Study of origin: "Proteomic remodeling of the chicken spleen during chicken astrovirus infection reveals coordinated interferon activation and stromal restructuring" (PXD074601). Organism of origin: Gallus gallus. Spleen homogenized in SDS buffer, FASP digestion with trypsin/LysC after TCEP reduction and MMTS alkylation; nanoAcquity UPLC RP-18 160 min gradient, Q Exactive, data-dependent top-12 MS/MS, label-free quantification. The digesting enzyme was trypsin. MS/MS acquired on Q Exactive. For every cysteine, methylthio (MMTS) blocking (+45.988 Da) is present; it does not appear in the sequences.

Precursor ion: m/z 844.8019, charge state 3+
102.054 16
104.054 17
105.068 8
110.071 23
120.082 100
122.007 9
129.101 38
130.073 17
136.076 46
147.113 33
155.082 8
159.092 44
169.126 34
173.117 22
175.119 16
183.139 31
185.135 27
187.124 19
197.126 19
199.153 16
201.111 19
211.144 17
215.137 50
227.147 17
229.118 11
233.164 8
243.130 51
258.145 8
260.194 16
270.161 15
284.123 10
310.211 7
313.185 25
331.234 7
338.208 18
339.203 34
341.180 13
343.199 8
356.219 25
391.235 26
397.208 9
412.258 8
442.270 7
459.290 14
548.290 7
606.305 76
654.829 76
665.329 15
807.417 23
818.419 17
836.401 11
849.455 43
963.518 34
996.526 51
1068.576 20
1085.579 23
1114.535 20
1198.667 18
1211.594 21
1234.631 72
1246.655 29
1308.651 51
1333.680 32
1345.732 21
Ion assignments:
- 147.113: y1 +K
- 260.194: y2 +L
- 331.234: y3 +A
- 459.290: y4 +Q
- 1085.579: y10
- 1198.667: y11 +L
- 665.329: b6
- 849.455: b8 +LA
- 996.526: b9 +F
- 129.101: y1-H2O
- 442.270: y4-NH3
- 1068.576: y10-NH3
- 313.185: QAI internal
- 339.203: PLQ internal
- 343.199: QTL internal
- 110.071: imm. H
- 120.082: imm. F
Leading candidate: HQTLQGLAFPLQLDAQQAIQALK
ID confidence: 90%
Competing matches: none
PTMs: none; Molecular formula: C114H186N32O33; Monoisotopic mass: 2531.3860 Da; Precursor mass error: -0.8 ppm; Bond coverage: 9 of 22; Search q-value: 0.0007; Neutral mass: 2531.384 Da; Order not shown by the fragments: H1-G6, L7-A8, P10-Q12, D14-I19